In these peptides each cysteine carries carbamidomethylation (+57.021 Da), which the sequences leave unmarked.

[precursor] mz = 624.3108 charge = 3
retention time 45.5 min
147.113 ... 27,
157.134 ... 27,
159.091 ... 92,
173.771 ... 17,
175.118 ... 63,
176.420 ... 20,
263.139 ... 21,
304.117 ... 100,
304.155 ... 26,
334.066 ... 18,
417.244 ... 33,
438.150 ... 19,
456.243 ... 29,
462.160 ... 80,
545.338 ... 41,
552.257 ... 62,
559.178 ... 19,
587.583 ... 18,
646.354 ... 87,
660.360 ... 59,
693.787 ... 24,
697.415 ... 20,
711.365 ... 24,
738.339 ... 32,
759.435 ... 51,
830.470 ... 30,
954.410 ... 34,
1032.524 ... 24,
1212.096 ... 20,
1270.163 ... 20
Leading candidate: RTMYWTDSGLDKIER (almost certain)
Modifications: none; Molecular formula: C81H127N23O26S; Calculated monoisotopic mass: 1869.9043 Da; Precursor mass error: +3.3 ppm; Intensity explained: 41%; Bonds covered: 9 of 14; Observed mass: 1869.911 Da; Order not shown by the fragments: R1-Y4, G9-L10, I13-E14
Assignments: 175.118 -> y(1); 417.244 -> y(3); 545.338 -> y(4); 660.360 -> y(5); 830.470 -> y(7); 1032.524 -> y(9); 552.257 -> b(4); 738.339 -> b(5); 954.410 -> b(7); 159.091 -> imm W

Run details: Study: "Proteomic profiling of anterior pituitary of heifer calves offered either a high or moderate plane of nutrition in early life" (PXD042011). This one is from Bos taurus. Proteins were proteolysed with trypsin. Spectra were recorded on Q Exactive HF using HCD fragmentation.